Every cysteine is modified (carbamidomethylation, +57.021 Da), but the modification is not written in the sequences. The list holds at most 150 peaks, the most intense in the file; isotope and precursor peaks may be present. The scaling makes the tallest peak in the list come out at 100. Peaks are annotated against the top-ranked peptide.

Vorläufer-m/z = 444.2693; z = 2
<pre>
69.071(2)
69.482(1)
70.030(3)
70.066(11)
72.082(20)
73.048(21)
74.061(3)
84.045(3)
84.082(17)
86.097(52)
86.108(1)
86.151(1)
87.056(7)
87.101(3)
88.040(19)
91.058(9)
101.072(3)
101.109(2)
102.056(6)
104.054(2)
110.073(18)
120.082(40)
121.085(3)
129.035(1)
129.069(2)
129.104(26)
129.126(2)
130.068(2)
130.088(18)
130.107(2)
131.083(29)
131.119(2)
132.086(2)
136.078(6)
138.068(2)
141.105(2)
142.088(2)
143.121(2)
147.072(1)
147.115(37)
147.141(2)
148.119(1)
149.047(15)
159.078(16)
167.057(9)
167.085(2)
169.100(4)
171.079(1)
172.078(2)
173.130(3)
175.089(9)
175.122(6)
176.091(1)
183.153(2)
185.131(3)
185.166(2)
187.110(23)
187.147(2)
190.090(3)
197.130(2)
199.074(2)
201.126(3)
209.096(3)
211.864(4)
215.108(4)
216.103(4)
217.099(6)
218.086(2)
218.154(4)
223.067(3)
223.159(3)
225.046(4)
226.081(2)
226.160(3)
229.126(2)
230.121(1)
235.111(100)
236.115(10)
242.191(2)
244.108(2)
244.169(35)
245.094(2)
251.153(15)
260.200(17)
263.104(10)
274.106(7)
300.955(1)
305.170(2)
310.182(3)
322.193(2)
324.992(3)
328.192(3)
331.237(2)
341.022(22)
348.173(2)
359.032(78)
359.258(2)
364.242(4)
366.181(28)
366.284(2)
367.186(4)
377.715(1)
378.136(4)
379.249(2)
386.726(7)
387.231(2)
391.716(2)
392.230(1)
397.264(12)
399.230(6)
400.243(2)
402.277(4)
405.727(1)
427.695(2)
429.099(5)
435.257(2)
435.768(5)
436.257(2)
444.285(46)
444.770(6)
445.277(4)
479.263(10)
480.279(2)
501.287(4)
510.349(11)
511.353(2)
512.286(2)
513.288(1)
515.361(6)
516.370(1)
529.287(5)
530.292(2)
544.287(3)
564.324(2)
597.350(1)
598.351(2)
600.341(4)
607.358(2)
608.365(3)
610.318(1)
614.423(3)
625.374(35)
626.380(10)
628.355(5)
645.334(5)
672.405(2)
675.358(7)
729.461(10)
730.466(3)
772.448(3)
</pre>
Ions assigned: 147.115: y1; 218.154: y2; 331.237: y3; 402.277: y4; 515.361: y5; 614.423: y6; 729.461: y7; 159.078: b2; 274.106: b3; 129.104: y1-18; 130.088: y1-17; 201.126: y2-17; 131.083: a2; 435.257: precursor-18^2; 328.192: int(DVL); 399.230: int(ADVL); 72.082: imm(V); 84.082: imm(K-17); 86.097: imm(L/I); 88.040: imm(D); 101.109: imm(K); 132.086: a2 M+1; 148.119: y1 M+1; 730.466: y7 M+1
Sequence: SADVLALAK
ID confidence: 0.85
PTMs: none; Molecular formula: C39H70N10O13; Calculated mass: 886.5124 Da; Error: +13.1 ppm; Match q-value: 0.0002; Specificity: one end was not made by the enzyme

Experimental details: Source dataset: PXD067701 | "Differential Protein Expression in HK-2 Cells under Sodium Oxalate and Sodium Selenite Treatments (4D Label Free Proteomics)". The origin of the sample is Homo sapiens. Conditions of this sample: strain: HK-2; material: cells. The digestion used trypsin. Spectra were acquired by HCD fragmentation; the instrument was Q Exactive.